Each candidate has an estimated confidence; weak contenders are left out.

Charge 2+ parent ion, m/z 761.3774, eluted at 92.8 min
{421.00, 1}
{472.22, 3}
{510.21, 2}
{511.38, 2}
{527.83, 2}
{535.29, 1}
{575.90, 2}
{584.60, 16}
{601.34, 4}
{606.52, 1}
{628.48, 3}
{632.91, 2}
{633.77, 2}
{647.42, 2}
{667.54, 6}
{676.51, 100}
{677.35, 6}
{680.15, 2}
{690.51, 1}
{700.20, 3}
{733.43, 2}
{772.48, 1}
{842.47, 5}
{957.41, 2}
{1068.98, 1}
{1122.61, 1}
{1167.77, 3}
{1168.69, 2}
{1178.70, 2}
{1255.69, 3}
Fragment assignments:
y3 +C[Carbamidomethyl]HR 472.22
y4 +E 601.34
y5 +V 700.20
y7 +AA 842.47
y8 +D 957.41
y10++ +PL 584.60
y12++ +PS 676.51
b8-H2O 733.43
Proposed peptides:
1) GIPSPLDAAVEC[Carbamidomethyl]HR (99%)
Mods: carbamidomethylation on C12
Chemical formula: C64H104N20O21S
Monoisotopic mass: 1520.7406 Da
Error: -0.2 ppm
Share of listed intensity explained: 72%
Bond coverage: 7 of 13
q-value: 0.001
Organism: Homo sapiens
Order not fixed by the main ion series: G1-I2, P3-S4, P5-L6, C12-R14

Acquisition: organism=Homo sapiens. The protein sample was treated with trypsin for digestion. Acquired on LTQ Orbitrap Elite with CID. Fragment masses are of low resolution, good to about 0.5 m/z.